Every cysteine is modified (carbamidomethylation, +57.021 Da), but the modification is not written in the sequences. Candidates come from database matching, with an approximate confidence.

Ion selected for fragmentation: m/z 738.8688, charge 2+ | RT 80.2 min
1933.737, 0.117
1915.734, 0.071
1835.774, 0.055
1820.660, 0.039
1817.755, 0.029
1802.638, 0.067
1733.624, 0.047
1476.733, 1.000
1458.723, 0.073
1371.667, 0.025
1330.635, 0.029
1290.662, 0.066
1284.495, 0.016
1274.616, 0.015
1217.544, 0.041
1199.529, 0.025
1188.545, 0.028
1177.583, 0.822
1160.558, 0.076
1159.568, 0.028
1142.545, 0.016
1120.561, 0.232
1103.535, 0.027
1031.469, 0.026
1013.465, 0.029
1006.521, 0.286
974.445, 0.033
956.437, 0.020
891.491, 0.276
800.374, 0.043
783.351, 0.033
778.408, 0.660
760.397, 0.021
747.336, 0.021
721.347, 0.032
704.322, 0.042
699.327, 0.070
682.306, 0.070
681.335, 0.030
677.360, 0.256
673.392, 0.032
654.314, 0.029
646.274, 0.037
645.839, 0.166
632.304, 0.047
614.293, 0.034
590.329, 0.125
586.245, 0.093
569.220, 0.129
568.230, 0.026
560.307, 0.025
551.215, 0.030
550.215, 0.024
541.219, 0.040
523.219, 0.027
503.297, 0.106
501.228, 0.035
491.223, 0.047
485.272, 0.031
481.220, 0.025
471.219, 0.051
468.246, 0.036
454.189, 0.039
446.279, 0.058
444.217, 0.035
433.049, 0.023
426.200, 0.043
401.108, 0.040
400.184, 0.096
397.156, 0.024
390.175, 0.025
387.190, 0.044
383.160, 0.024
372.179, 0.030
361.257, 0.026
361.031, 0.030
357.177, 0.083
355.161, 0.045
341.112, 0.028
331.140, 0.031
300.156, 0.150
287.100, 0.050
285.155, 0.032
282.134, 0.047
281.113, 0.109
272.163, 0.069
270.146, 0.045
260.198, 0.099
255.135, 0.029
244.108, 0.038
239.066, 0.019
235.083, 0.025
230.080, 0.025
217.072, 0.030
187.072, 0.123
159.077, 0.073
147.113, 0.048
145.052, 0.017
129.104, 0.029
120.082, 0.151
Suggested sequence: DALGNDITSSGWLK - high
Modifications: none | Formula: C64H101N17O23 | Calculated mass: 1475.7256 Da | Backbone bonds with an ion: 12 of 13 | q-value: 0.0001
Assigned peaks: 147.11 y1, 260.20 y2, 446.28 y3, 503.30 y4, 590.33 y5, 677.36 y6, 778.41 y7, 891.49 y8, 1006.52 y9, 1120.56 y10, 1177.58 y11, 1290.66 y12, 645.84 y12^2, 187.07 b2, 300.16 b3, 357.18 b4, 471.22 b5, 586.25 b6, 699.33 b7, 800.37 b8, 974.45 b10, 1031.47 b11, 1217.54 b12, 1330.64 b13, 129.10 y1-18, 760.40 y7-18, 1103.54 y10-17, 1159.57 y11-18, 1160.56 y11-17, 454.19 b5-17, 568.23 b6-18, 569.22 b6-17, 682.31 b7-17, 783.35 b8-17, 956.44 b10-18, 1013.47 b11-18, 1199.53 b12-18, 159.08 a2, 272.16 a3, 1476.73 parent, 244.11 internal GW, 285.16 internal LGN, 287.10 internal GND, 331.14 internal SGW, 400.18 internal LGND

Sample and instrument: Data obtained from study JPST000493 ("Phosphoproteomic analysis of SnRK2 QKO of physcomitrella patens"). Conditions of this sample: organism: Physcomitrella patens. The digesting enzyme was trypsin. Instrument | TripleTOF 5600.